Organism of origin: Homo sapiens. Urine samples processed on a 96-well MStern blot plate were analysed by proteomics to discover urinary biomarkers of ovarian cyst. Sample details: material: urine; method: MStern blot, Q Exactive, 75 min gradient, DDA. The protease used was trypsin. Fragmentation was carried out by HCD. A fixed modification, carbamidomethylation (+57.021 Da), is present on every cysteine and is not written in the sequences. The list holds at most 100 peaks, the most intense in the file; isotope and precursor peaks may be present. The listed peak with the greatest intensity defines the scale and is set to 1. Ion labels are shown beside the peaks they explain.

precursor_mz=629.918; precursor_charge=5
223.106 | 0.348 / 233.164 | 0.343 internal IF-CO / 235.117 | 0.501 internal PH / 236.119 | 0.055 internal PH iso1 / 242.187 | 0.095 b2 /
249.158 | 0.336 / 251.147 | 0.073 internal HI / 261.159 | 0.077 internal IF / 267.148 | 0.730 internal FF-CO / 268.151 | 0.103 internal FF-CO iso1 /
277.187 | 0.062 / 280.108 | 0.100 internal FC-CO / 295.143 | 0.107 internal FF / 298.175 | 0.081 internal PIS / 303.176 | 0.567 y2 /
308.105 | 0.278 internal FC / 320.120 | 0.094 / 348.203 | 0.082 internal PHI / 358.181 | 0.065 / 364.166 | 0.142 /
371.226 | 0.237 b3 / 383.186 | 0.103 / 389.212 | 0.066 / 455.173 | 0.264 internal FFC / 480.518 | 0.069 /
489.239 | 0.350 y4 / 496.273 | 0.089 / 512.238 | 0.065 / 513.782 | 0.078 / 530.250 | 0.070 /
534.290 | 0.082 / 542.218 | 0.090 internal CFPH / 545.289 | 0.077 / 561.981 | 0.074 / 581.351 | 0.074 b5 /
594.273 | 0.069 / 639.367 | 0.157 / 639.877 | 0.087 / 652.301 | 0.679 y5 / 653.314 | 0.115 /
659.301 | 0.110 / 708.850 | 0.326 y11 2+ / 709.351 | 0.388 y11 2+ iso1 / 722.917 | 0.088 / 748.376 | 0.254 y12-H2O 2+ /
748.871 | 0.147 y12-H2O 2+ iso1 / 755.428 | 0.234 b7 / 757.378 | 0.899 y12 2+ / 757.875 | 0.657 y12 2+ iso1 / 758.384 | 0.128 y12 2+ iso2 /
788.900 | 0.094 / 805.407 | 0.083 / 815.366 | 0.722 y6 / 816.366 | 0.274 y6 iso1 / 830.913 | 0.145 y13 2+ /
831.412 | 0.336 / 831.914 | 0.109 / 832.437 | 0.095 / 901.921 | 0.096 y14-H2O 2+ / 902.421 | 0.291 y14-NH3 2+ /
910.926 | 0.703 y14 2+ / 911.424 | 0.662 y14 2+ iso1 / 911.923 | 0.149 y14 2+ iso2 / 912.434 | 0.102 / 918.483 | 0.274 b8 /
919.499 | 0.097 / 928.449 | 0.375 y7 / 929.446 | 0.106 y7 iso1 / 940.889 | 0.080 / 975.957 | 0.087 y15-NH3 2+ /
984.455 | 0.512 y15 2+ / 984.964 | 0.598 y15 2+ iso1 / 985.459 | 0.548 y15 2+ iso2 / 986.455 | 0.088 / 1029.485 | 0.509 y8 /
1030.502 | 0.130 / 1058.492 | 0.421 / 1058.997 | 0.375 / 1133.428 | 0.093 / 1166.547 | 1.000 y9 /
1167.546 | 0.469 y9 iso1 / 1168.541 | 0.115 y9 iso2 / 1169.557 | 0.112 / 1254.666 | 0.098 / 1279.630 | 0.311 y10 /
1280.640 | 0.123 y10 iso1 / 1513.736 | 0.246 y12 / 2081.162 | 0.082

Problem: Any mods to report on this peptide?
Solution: No, none to report.

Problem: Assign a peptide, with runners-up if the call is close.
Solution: LKEPISSYIFFCFPHIHTIYYGEQR
Conf.: secure, 99%
Alternative assignments: none

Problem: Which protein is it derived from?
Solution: Osteomodulin (OMD, Q99983), residues 342 to 366.

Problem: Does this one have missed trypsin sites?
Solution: Uncut after K2; total 1.

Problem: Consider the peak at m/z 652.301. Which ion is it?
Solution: mz=652.301; ion=y5; description=the last 5 residues (YGEQR), charge 1+

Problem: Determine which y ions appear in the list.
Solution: y2, y4, y5, y6, y7, y8, y9, y10, y11, y12, y13, y14 and y15.